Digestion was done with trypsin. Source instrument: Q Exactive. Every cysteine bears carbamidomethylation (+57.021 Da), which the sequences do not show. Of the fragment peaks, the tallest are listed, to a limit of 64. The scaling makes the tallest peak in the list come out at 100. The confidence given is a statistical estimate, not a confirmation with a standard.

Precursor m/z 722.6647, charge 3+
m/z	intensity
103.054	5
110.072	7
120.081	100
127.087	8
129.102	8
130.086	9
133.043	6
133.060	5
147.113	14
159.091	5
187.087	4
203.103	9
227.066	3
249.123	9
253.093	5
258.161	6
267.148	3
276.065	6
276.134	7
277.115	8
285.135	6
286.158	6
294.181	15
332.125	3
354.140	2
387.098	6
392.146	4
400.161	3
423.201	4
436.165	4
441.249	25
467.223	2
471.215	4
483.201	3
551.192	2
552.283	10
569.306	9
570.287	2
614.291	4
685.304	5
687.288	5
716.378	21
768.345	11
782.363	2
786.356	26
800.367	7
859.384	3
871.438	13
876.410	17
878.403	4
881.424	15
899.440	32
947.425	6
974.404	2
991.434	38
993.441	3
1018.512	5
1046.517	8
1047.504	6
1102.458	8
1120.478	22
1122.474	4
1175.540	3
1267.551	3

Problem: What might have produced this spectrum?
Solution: VWFHDTLFEDCFQFFK (99%)

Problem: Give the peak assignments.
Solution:
y(1) 147.113
y(2) 294.181
y(3) 441.249
y(4) 569.306
y(5) 716.378
y(6) 876.410
y(7) 991.434
y(8) 1120.478
y(9) 1267.551
b(2) 286.158
b(4) 570.287
b(5) 685.304
b(6) 786.356
b(7) 899.440
b(8) 1046.517
b(9) 1175.540
y(1)-H2O 129.102
y(1)-NH3 130.086
y(6)-NH3 859.384
y(7)-NH3 974.404
y(8)-H2O 1102.458
b(6)-H2O 768.345
b(7)-H2O 881.424
a(2) 258.161
a(8) 1018.512
internal-HD 253.093
internal-DC 276.065
internal-FQ 276.134
internal-FH 285.135
internal-HDT 354.140
internal-FED 392.146
internal-FHD 400.161
internal-FQF 423.201
internal-CFQ 436.165
internal-HDTL 467.223
internal-WFH 471.215
internal-DCFQ 551.192
imm H 110.072
imm F 120.081
imm C(cam) 133.043
imm W 159.091

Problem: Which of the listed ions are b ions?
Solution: b2, b4, b5, b6, b7, b8 and b9.

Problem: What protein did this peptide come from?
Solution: Male fertility factor kl3 (kl-3, A8Y5B7), residues 4238 to 4253.

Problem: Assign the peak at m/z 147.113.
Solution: m/z 147.113 represents y(1), namely the last residue (K), charge 1+.